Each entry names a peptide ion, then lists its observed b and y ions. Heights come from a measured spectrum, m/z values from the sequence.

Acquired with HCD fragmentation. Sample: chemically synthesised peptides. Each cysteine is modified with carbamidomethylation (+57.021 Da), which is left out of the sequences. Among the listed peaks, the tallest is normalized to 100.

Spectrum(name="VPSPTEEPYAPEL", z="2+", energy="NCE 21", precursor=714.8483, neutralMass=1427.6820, Mz=[132.102,261.145,358.197,429.234,592.298,611.304,689.350,740.346,818.393,1000.462,1071.499,1297.595], intensity=[2,2,100,9,1,2,4,7,1,11,95,5], annotation=["y(1)","y(2)","y(3)","y(4)","y(5)","b(6)","y(6)","b(7)","y(7)","b(9)","b(10)","b(12)"])

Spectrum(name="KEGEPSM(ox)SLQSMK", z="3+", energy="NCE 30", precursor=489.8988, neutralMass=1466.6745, Mz=[147.113,258.145,271.134,278.153,365.185,444.209,493.244,512.744,541.262,606.328,628.294,693.360,775.329,840.395,862.361], intensity=[57,6,4,10,33,80,43,12,13,28,32,100,7,22,9], annotation=["y(1)","b(2)","b(5)(2+)","y(2)","y(3)","b(4)","y(4)","y(9)(2+)","b(5)","y(5)","b(6)","y(6)","b(7)","y(7)","b(8)"])

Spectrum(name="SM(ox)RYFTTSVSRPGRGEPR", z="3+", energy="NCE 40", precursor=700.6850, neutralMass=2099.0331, Mz=[175.119,272.172,384.709,401.214,458.236,555.810,599.326,649.850,671.358,700.374,768.411,773.908,855.440], intensity=[33,100,3,2,4,2,5,6,3,10,8,4,6], annotation=["y(1)","y(2)","y(7)(2+)","y(3)","y(4)","y(10)(2+)","y(11)(2+)","y(12)(2+)","y(6)","y(13)(2+)","y(7)","y(14)(2+)","y(15)(2+)"])

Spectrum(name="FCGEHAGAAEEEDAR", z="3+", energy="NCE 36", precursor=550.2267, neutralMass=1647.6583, Mz=[175.119,246.156,308.106,316.118,351.637,361.183,380.148,415.666,490.226,494.170,578.255,619.268,631.229,671.287,702.262,702.266,748.311,751.302,759.288,819.348,830.325,890.385,901.362,947.406,1018.444,1030.405,1155.503], intensity=[16,100,8,10,2,17,5,3,16,2,13,31,6,7,5,5,23,11,7,22,11,11,7,52,40,2,4], annotation=["y(1)","y(2)","b(2)","b(5)(2+)","b(6)(2+)","y(3)","b(7)(2+)","b(8)(2+)","y(4)","b(4)","y(11)(2+)","y(5)","b(5)","y(13)(2+)","b(13)(2+)","b(6)","y(6)","y(14)(2+)","b(7)","y(7)","b(8)","y(8)","b(9)","y(9)","y(10)","b(10)","y(11)"])

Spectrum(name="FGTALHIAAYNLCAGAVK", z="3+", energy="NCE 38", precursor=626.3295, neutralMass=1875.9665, Mz=[147.113,159.113,205.097,246.181,306.145,314.166,317.218,374.240,445.277,580.298,605.308,625.832,627.325,694.361,718.392,740.409,786.422,811.446,832.435,882.483,995.498,1045.547,1066.535,1137.572,1159.589], intensity=[84,7,42,41,12,12,10,57,67,7,100,11,55,10,41,30,9,28,38,45,16,15,16,25,16], annotation=["y(1)","y(3)(2+)","b(2)","y(2)","b(3)","b(6)(2+)","y(3)","y(4)","y(5)","b(11)(2+)","y(6)","y(12)(2+)","b(6)","y(13)(2+)","y(7)","b(7)","y(15)(2+)","b(8)","y(8)","b(9)","y(9)","b(10)","y(10)","y(11)","b(11)"])

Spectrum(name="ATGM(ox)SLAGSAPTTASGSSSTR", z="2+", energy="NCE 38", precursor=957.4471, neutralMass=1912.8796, Mz=[173.092,175.119,230.114,450.231,577.265,594.284,681.316,752.353,853.401,954.449,1051.501,1122.539,1209.571,1266.592,1337.629,1450.713], intensity=[3,18,4,3,4,9,17,15,9,3,100,26,20,64,52,7], annotation=["b(2)","y(1)","b(3)","y(4)","b(6)","y(6)","y(7)","y(8)","y(9)","y(10)","y(11)","y(12)","y(13)","y(14)","y(15)","y(16)"])

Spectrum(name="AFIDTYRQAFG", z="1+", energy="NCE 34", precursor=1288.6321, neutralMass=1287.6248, Mz=[219.113,223.108,332.197,447.224,548.271,578.305,711.335,741.368,842.416,867.436,957.442,1066.532,1213.600], intensity=[20,2,6,10,12,9,5,7,100,22,5,3,4], annotation=["b(2)","y(2)","b(3)","b(4)","b(5)","y(5)","b(6)","y(6)","y(7)","b(7)","y(8)","b(9)","b(10)"])

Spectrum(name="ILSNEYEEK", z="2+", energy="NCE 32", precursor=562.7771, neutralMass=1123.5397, Mz=[147.113,227.175,276.155,314.207,405.198,449.693,506.235,557.293,568.261,697.304,811.347,898.379,1011.463], intensity=[4,24,7,2,7,1,2,1,12,6,10,100,25], annotation=["y(1)","b(2)","y(2)","b(3)","y(3)","y(7)(2+)","y(8)(2+)","b(5)","y(4)","y(5)","y(6)","y(7)","y(8)"])